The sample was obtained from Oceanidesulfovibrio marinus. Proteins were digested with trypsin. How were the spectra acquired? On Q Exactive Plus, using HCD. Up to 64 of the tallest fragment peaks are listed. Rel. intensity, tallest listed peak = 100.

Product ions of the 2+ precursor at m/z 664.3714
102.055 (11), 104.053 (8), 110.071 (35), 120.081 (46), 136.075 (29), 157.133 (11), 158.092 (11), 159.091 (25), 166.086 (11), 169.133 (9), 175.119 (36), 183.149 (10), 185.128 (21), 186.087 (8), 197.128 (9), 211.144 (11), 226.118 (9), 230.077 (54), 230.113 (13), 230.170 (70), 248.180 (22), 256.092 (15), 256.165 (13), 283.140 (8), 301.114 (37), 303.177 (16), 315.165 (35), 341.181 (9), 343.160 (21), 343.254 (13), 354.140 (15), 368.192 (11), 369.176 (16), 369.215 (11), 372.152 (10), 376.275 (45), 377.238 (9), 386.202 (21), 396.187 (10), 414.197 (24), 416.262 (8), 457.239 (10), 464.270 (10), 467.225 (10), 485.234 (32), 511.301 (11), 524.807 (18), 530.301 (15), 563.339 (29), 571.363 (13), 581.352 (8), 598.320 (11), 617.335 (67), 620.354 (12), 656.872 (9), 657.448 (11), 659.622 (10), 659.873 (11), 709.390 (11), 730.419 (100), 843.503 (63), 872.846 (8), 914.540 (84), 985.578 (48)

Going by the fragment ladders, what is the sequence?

The 2+ precursor ion, m/z 664.3714, has neutral mass 1326.728 Da.

The y series is read from the C-terminus and starts from water plus a proton (19.018):
y1 175.119: +156.101 = R
y(n) 303.177: +128.058 = a gap consistent with Q, or A + G
y(n) 416.262: +113.085 = L/I
y(n) 530.301: +114.039 = N
y(n) 617.335: +87.034 = S
y(n) 730.419: +113.084 = L/I
y(n) 843.503: +113.084 = L/I
y(n) 914.540: +71.037 = A
y(n) 985.578: +71.038 = A
Subtract the last y ion from the whole peptide (MH+): 342.16 = a gap of unknown composition

b series (read from the N-terminus; start 1.007, a proton):
b(n) 230.077: +229.070 = a gap consistent with D + N
b(n) 343.160: +113.083 = L/I
b(n) 414.197: +71.037 = A
b(n) 485.234: +71.037 = A
b(n) 598.320: +113.086 = L/I

The steps fix [229.070]LAALLSNL[128.058]R, where a mass stands for residues that they leave open. L is written for L/I.

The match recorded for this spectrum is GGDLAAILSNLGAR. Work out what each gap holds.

- GGD: calculated 229.070, observed 229.070
- GA: calculated 128.059, observed 128.058
Total: 1326.726 Da calculated, 1326.728 Da from the precursor.

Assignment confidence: 99%
Peak labels:
m/z 157.133: int. LA-CO
m/z 158.092: y1-NH3
m/z 175.119: y1
m/z 185.128: int. LA
m/z 230.077: b3
m/z 256.165: int. LAA
m/z 303.177: y3
m/z 315.165: a4
m/z 343.160: b4
m/z 386.202: a5
m/z 396.187: b5-H2O
m/z 414.197: b5
m/z 416.262: y4
m/z 457.239: a6
m/z 467.225: b6-H2O
m/z 485.234: b6
m/z 530.301: y5
m/z 598.320: b7
m/z 617.335: y6
m/z 730.419: y7
m/z 843.503: y8
m/z 914.540: y9
m/z 985.578: y10